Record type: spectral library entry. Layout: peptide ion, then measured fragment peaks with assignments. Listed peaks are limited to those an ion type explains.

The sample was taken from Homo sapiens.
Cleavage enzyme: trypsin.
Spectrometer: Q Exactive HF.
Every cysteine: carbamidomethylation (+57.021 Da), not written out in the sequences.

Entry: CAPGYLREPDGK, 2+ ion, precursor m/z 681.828
129.102 13 y1-H2O
130.086 2 y1-NH3
133.043 13 a1
136.076 3 Imm-Y
147.113 3 y1
155.081 10 internal-PG
186.123 5 y2-H2O
204.080 100 a2
204.134 47 y2
232.075 37 b2
318.145 4 internal-PGY
319.161 3 y3
329.127 2 b3
416.213 8 y4
557.287 11 y10-H2O^2
566.293 93 y10^2
587.332 4 internal-PGYLR
601.809 4 y11^2
701.356 5 y6
716.370 10 internal-PGYLRE
814.434 13 y7
977.495 11 y8
1016.504 3 y9-H2O
1034.525 16 y9
1113.569 3 y10-H2O
1114.565 3 y10-H2O isotope
1131.582 79 y10
1159.510 12 b10
ID confidence: 99%

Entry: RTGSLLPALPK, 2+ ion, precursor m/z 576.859
129.102 25 y1-H2O
130.086 6 y1-NH3
141.101 1 internal-PA-CO
147.113 29 y1
169.097 6 internal-PA
226.155 24 y2-H2O
227.137 2 y2-NH3
244.166 100 y2
357.249 7 y3
363.217 7 b7^2
515.291 9 b5
525.339 2 y5
600.380 8 a6
611.355 2 b6-NH3
628.376 32 b6
768.473 20 a8
796.468 42 b8
881.557 80 a9
909.553 43 b9
ID confidence: 99%

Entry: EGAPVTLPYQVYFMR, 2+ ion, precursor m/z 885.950
169.096 3 internal-AP
169.133 36 internal-PV-CO
175.118 11 y1
187.071 4 b2
197.129 20 internal-PV
215.140 3 internal-TL
258.108 3 b3
280.165 34 internal-PVT-H2O
298.176 28 internal-PVT
337.153 2 b4-H2O
389.181 11 internal-PYQ
436.217 2 b5-H2O
454.235 3 b5
488.249 3 internal-PYQV
537.269 4 b6-H2O
616.290 5 y4
843.412 4 y6
1006.462 3 y7
1086.507 3 y8-NH3
1103.535 100 y8
1216.606 15 y9
1317.668 26 y10
1416.738 4 y11
1513.775 3 y12
ID confidence: 99%